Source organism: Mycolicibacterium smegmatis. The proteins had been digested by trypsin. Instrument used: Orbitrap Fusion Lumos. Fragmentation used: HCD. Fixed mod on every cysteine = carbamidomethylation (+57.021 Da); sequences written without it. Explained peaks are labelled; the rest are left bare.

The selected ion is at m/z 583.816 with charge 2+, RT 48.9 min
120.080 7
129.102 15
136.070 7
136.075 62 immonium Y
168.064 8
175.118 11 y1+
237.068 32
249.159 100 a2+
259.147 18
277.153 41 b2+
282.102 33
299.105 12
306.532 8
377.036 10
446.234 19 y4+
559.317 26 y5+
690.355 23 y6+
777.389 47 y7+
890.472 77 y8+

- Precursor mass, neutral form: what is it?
  M = (m/z − 1.00728) × 2 = 1165.617 Da.

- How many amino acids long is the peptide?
  Number of residues: 10.

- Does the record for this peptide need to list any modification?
  Negative.

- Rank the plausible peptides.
  YLLSMIAAER, 99%

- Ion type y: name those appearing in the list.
  y1, y4, y5, y6, y7 and y8.

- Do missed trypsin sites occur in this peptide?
  The peptide contains none.

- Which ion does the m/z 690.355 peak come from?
  That peak, m/z 690.355, is y6+: the last 6 residues (MIAAER), charge 1+.

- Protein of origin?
  Glutamine synthetase, type III (glnT, A0R5P1), residues 212 to 221.